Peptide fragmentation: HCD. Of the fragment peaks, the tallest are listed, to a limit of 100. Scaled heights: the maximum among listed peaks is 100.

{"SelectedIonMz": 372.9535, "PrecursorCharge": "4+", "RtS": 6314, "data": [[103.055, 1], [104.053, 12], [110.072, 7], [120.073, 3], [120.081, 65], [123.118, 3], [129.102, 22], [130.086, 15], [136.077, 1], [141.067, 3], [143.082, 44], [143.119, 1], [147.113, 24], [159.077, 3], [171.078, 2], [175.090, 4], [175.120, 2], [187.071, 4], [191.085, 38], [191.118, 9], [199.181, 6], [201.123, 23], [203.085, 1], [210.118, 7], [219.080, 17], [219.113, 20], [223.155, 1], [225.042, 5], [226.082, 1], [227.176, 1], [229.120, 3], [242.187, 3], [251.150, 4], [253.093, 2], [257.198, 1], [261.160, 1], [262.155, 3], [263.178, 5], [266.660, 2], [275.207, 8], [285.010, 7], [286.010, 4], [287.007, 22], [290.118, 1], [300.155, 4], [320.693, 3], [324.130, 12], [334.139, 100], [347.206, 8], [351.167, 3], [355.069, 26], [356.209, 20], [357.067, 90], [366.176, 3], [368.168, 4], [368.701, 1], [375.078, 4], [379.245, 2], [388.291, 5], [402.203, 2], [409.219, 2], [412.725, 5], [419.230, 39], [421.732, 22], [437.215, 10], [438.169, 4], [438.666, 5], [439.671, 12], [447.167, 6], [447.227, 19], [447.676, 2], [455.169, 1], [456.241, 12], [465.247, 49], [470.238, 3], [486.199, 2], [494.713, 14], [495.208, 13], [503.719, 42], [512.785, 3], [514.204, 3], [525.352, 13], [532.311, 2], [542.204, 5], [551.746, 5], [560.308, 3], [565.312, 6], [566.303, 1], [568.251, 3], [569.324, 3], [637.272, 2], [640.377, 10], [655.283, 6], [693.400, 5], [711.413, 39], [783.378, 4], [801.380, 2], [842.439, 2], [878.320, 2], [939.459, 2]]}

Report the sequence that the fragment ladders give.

Given a precursor m/z of 372.9535 and a charge of 4+, the neutral mass equals 1487.785 Da.

The y series is read from the C-terminus and starts from water plus a proton (19.018):
y1 147.113: +128.095 = K
y2 275.207: +128.094 = K
y3 388.291: +113.084 = L/I
y4 525.352: +137.061 = H
y5 640.377: +115.025 = D
y6 711.413: +71.036 = A
Whole peptide (MH+) minus the last y ion: 777.38 = unidentified residues

Start at 1.007 (a proton) and follow the b series from the N-terminus:
b2 219.113: +218.106 = a gap consistent with A + F
b3 334.139: +115.026 = D
b4 447.227: +113.088 = L/I
b5 560.308: +113.081 = L/I

Joining the ladders at b 560.308 and y 711.413: 218.08 = a gap consistent with A + M(+15.99), or M + S

The steps fix [218.106 Da]DLL[218.08 Da]ADHLKK, where a mass stands for residues that they leave open. L stands for leucine or isoleucine, which have the same mass.

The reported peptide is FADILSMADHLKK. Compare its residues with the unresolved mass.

218.106 = FA (calculated 218.106)
218.08 = SM (calculated 218.073)
The peptide's calculated mass is 1487.781 Da.

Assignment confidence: confident
Marked peaks:
m/z 104.05: imm(M)
m/z 110.07: imm(H)
m/z 120.08: imm(F)
m/z 129.10: y1-H2O
m/z 130.09: y1-NH3
m/z 147.11: y1
m/z 159.08: internal AD-CO
m/z 175.09: internal MA-CO
m/z 187.07: internal AD
m/z 191.09: internal SM-CO
m/z 191.12: a2
m/z 199.18: internal IL-CO
m/z 201.12: internal LS
m/z 203.09: internal MA
m/z 219.08: internal SM
m/z 219.11: b2
m/z 223.16: internal HL-CO
m/z 227.18: internal IL
m/z 229.12: internal DI
m/z 242.19: internal LK
m/z 251.15: internal HL
m/z 253.09: internal DH
m/z 257.20: y2-H2O
m/z 263.18: y4(2+)
m/z 275.21: y2
m/z 290.12: internal SMA
m/z 300.16: internal ADI
m/z 320.69: y5(2+)
m/z 324.13: internal ADH
m/z 334.14: b3
m/z 347.21: y6-H2O(2+)
m/z 356.21: y6(2+)
m/z 366.18: internal DHL
m/z 379.25: internal HLK
m/z 388.29: y3
m/z 412.73: y7-H2O(2+)
m/z 419.23: a4
m/z 421.73: y7(2+)
m/z 437.22: internal ADHL
m/z 447.23: b4
m/z 455.17: internal MADH
m/z 456.24: y8-H2O(2+)
m/z 465.25: y8(2+)
m/z 512.79: y9-H2O(2+)
m/z 525.35: y4
m/z 532.31: a5
m/z 560.31: b5
m/z 569.32: y10-H2O(2+)
m/z 640.38: y5
m/z 693.40: y6-H2O
m/z 711.41: y6